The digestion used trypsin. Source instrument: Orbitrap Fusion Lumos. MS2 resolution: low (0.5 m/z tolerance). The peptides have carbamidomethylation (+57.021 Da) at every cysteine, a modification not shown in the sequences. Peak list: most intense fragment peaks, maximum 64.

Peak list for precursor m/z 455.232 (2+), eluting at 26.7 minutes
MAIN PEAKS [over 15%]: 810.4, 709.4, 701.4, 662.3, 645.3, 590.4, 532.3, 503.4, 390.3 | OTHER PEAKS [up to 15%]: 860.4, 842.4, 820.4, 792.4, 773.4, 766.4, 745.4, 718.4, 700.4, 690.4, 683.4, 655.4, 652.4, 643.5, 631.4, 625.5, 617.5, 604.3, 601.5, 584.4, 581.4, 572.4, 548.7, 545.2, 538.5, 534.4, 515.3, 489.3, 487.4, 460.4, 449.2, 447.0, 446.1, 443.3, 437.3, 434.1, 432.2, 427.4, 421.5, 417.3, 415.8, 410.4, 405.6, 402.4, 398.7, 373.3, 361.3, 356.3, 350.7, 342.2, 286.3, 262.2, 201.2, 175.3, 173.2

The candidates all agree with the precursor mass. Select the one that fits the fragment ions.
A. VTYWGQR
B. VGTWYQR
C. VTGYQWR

VTGYQWR, option C. Ion matches (b and y): 5 for A, 4 for B and 9 for C.

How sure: almost certain
Ions assigned: b5-NH3 (532.3) | y5 (709.4) | y6 (810.4) | b6-NH3 (718.4) | a2 (173.2) | y3 (489.3) | y4 (652.4) | b2 (201.2) | y1 (175.3) | y6-H2O (792.4) | y2 (361.3)